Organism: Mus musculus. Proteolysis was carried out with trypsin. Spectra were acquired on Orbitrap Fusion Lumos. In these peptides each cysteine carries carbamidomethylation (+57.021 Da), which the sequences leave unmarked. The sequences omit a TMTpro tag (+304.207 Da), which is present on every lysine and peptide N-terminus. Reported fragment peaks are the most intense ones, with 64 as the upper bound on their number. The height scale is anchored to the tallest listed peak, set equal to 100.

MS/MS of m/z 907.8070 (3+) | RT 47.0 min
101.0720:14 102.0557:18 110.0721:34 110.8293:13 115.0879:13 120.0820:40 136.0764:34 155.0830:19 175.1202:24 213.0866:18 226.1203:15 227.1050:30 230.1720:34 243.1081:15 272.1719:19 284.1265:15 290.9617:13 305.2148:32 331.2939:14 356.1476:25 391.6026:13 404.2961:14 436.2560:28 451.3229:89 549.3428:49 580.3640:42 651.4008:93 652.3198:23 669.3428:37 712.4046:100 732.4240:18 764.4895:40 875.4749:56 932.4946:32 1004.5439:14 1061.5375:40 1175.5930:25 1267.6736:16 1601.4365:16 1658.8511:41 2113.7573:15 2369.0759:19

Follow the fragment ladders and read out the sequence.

Precursor neutral mass is 2720.399 Da (m/z 907.8070, charge state 3+).

In the y series, reading runs from the C-terminus and begins at water plus a proton (19.018):
y1 451.3229: +432.3051 = K(+304.21)
y2 580.3640: +129.0411 = E
y3 651.4008: +71.0368 = A
y4 764.4895: +113.0887 = L/I
Intact peptide (MH+) less the final y ion: 1956.92 = unidentified residues

b ions in order from the N-terminus, measured from a proton (1.007):
b1 436.2560: +435.2487 = M with the terminal +304.21
b2 549.3428: +113.0868 = L/I
b3 712.4046: +163.0618 = Y
b4 875.4749: +163.0703 = Y
b5 932.4946: +57.0197 = G
b6 1061.5375: +129.0429 = E
b7 1175.5930: +114.0555 = N

Across the two ladders, b 1175.5930 to the complement of y 764.4895: 782.33 = unidentified residues

Putting the steps together: MLYYGEN{782.33}LAEK. This is not a full sequence. Each L may be isoleucine.

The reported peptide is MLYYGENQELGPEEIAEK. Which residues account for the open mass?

Gap 782.33 -> QELGPEE (782.345)
Total: 2720.386 Da calculated, 2720.399 Da from the precursor.

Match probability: 99%
Fragment assignments:
ion	m/z
Q immonium	101.0720
E immonium	102.0557
Y immonium	136.0764
internal GP	155.0830
internal PE	227.1050
internal NQ	243.1081
internal GPE	284.1265
cleaved tag	305.2148
internal PEE	356.1476
b(1)	436.2560
y(1)	451.3229
b(2)	549.3428
y(2)	580.3640
y(3)	651.4008
b(3)	712.4046
y(4)	764.4895
b(4)	875.4749
b(5)	932.4946
y(6)-H2O	1004.5439
b(6)	1061.5375
b(7)	1175.5930